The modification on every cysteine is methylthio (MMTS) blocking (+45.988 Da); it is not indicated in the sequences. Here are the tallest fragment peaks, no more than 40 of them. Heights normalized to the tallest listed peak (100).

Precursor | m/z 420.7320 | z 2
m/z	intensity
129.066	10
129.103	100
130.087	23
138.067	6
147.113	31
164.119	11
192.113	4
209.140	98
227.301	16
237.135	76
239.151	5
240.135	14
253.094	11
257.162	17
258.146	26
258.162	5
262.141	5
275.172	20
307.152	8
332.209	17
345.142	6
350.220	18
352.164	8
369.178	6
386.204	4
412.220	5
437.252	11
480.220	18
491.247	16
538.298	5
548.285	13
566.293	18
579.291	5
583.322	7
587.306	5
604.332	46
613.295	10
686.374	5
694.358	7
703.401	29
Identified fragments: 129.103 = y1-H2O, 209.140 = a2, 237.135 = b2, 604.332 = y5, 147.113 = y1, 703.401 = y6, 258.146 = y2-NH3, 130.087 = y1-NH3, 275.172 = y2, 350.220 = b3, 566.293 = b5, 332.209 = b3-H2O, 257.162 = y2-H2O, 491.247 = y4, 548.285 = b5-H2O, 437.252 = b4, 694.358 = b6, 345.142 = internal-SEQ, 538.298 = a5, 686.374 = y6-NH3, 587.306 = y5-NH3, 412.220 = parent-NH3²⁺, 386.204 = y3-H2O
Proposed peptide: HVISEQK
Confidence in the match: secure
Modifications: none
Calculated mass: 839.4501 Da
Error: -0.8 ppm
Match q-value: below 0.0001
Measured neutral mass: 839.449 Da

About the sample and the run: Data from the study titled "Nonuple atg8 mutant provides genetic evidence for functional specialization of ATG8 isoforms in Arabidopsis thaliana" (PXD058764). The sample comes from Arabidopsis thaliana. Conditions of this sample: strain: Col-0; material: seedlings, 7-day-old; extract: streptavidin pull-down of biotinylated proteins, on-bead trypsin digest. Proteins were digested with trypsin. Spectra were recorded on Orbitrap Exploris 480 using HCD fragmentation.